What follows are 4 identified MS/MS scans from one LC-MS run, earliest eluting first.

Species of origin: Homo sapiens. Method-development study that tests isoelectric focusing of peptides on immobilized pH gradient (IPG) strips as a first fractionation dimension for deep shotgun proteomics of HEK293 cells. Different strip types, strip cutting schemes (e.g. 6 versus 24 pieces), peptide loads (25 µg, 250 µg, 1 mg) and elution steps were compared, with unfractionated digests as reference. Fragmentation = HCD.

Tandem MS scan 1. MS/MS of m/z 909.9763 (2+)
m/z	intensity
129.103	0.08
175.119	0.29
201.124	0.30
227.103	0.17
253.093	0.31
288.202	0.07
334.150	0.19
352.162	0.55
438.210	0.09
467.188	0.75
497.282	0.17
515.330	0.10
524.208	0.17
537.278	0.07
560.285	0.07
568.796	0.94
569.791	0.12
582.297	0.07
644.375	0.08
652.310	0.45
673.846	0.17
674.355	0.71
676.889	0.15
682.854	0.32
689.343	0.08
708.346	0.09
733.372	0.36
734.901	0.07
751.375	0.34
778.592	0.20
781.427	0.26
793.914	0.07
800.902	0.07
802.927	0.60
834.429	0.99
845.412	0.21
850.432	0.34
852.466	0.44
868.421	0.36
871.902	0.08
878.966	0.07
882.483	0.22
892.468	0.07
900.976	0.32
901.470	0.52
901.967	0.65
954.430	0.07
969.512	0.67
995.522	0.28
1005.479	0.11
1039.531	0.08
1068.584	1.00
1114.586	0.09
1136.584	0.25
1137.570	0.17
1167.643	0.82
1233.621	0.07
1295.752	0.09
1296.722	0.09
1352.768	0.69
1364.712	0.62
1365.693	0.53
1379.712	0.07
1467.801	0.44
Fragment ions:
mz,ion
175.119,y1
288.202,y2
515.330,y4
644.375,y5
781.427,y6
882.483,y7
969.512,y8
1068.584,y9
1167.643,y10
1295.752,y11
1352.768,y12
676.889,y12^2
1467.801,y13
802.927,y14^2
852.466,y15^2
352.162,b3
467.188,b4
524.208,b5
652.310,b6
751.375,b7
850.432,b8
793.914,y14-18^2
334.150,b3-18
733.372,b7-18
900.976,p-18^2
901.470,p-17^2
253.093,int. HD
438.210,int. HDGK
901.967,p-17^2 isotope
Possible peptides: {"DVHDGKVVSTHEQVLR": "very high"}
Precursor error: -0.2 ppm
From protein: Keratin, type I cytoskeletal 14 (KRT14, P02533)

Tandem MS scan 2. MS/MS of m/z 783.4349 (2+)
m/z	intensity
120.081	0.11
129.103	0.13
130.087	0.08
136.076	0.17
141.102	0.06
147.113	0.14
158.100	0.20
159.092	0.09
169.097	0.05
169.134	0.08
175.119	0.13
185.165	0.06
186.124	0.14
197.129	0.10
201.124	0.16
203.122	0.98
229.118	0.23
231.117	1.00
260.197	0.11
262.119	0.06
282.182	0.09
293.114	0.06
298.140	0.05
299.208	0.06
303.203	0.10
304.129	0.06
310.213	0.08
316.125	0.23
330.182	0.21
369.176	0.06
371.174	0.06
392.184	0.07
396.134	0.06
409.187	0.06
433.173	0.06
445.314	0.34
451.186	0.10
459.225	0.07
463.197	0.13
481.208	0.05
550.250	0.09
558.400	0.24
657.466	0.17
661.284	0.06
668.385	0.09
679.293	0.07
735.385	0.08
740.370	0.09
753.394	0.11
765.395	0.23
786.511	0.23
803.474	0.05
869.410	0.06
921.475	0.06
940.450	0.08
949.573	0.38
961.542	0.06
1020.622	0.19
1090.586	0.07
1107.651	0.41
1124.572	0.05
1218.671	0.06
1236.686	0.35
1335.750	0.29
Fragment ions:
mz,ion
445.314,y4
558.400,y5
657.466,y6
786.511,y7
949.573,y8
1020.622,y9
1107.651,y10
1236.686,y11
1335.750,y12
668.385,y12^2
231.117,b2
330.182,b3
459.225,b4
186.124,y2-18
299.208,y3-18
1218.671,y11-18
203.122,a2
201.124,int. VE-28
229.118,int. VE
293.114,int. YE
392.184,int. YEV
451.186,int. ESAY
136.076,Imm-Y
Possible peptides: {"MVVESAYEVIKLKG": "very high"}
Precursor error: +1.1 ppm
From protein: L-lactate dehydrogenase B chain (LDHB, P07195)

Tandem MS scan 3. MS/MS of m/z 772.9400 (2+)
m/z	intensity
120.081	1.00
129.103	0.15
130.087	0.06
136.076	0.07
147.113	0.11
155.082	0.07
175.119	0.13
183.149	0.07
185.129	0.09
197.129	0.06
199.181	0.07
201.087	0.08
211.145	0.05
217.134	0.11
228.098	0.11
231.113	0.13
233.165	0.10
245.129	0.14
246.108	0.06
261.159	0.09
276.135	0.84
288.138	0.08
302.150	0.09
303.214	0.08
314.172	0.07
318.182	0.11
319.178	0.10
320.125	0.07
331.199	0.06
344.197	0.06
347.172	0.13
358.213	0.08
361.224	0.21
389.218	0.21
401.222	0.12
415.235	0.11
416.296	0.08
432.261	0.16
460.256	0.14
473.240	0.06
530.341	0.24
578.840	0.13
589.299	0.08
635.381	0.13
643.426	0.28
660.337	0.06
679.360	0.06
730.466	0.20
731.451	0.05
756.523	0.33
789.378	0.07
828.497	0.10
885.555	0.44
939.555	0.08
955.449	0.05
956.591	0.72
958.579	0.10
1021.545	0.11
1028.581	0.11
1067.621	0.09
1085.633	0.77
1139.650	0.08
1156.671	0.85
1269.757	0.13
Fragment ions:
mz,ion
147.113,y1
303.214,y2
416.296,y3
530.341,y4
643.426,y5
885.555,y7
956.591,y8
1085.633,y9
1156.671,y10
578.840,y10^2
1269.757,y11
635.381,y11^2
276.135,b3
389.218,b4
460.256,b5
589.299,b6
660.337,b7
789.378,b8
129.103,y1-18
130.087,y1-17
939.555,y8-17
1067.621,y9-18
1139.650,y10-17
361.224,a4
432.261,a5
185.129,int. LA
201.087,int. AE
233.165,int. FL-28
261.159,int. FL
314.172,int. LAE
318.182,int. GFL
120.081,Imm-F
Possible peptides: {"AGFLAEAELLNLRK": "very high"}
Precursor error: -4.4 ppm
From protein: Transketolase (TKT, P29401)

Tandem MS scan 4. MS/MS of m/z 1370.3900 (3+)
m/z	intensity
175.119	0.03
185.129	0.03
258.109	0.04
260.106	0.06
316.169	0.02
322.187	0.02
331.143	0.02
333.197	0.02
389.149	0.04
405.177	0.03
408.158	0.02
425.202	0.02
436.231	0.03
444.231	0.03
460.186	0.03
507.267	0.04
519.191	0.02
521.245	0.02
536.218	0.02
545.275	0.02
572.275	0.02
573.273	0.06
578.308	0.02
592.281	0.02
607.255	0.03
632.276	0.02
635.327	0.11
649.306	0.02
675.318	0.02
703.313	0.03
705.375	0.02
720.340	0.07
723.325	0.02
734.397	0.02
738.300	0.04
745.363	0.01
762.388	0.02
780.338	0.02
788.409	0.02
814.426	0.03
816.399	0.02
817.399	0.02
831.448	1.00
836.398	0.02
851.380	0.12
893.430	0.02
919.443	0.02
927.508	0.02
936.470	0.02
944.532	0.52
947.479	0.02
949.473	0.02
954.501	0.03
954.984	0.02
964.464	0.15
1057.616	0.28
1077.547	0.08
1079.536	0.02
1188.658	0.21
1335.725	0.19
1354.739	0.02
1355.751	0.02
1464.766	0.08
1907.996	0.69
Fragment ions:
mz,ion
175.119,y1
322.187,y2
436.231,y3
507.267,y4
578.308,y5
635.327,y6
734.397,y7
831.448,y8
944.532,y9
1057.616,y10
1188.658,y11
1335.725,y12
1464.766,y13
1907.996,y17
954.501,y17^2
814.426,y8-17
927.508,y9-17
788.409,y14-17^2
185.129,int. LA
258.109,int. QE
260.106,int. MQ
316.169,int. LAM
331.143,int. AMQ
389.149,int. MQE
405.177,int. QEF
408.158,int. EFM
444.231,int. LAMQ
460.186,int. AMQE
521.245,int. EFMI
536.218,int. MQEF
Possible peptides: {"SEVILPVPAFNVINGGSHAGNKLAMQEFMILPVGAANFR": "high"}
Precursor error: +2.2 ppm
From protein: Alpha-enolase (ENO1, P06733)